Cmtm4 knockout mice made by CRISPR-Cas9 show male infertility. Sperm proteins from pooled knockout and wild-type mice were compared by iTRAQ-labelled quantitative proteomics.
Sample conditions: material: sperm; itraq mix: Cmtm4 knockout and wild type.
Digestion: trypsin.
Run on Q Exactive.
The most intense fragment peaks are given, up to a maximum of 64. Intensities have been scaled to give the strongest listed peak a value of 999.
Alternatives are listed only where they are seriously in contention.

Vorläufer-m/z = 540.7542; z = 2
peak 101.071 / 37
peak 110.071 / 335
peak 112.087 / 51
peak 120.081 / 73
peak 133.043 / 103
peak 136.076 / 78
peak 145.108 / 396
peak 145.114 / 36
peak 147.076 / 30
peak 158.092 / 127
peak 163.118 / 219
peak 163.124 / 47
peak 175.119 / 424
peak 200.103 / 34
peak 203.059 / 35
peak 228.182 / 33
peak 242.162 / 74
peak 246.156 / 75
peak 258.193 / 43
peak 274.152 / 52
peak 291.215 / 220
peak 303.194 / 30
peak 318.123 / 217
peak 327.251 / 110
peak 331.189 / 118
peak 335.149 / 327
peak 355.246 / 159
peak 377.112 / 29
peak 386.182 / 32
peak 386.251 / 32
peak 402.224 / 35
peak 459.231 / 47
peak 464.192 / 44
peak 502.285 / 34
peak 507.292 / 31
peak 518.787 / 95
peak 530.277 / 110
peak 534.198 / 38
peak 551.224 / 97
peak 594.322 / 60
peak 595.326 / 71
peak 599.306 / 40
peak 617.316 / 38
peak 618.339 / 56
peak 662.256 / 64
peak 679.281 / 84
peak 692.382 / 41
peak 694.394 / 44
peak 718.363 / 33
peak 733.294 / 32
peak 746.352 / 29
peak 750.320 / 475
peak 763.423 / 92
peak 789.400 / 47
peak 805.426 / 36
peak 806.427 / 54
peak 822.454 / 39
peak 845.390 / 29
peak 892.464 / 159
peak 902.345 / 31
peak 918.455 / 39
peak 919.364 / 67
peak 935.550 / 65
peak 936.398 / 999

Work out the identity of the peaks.
y1 175.119, y2 335.149, y3 464.192, y4 551.224, y5 679.281, y6 750.320, b1 331.189, b2 402.224, b4 617.316, b5 746.352, y1-NH3 158.092, y2-NH3 318.123, y4-NH3 534.198, y5-NH3 662.256, y6-NH3 733.294, b4-H2O 599.306, a1 303.194, a3 502.285, a5 718.363, int SEC(+57.02) 377.112, immonium Q 101.071, immonium R-NH3 112.087, immonium C(cam) 133.043, intact tag 145.108

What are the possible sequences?
1. (+144.10)-WAQSEC(+57.02)R - confident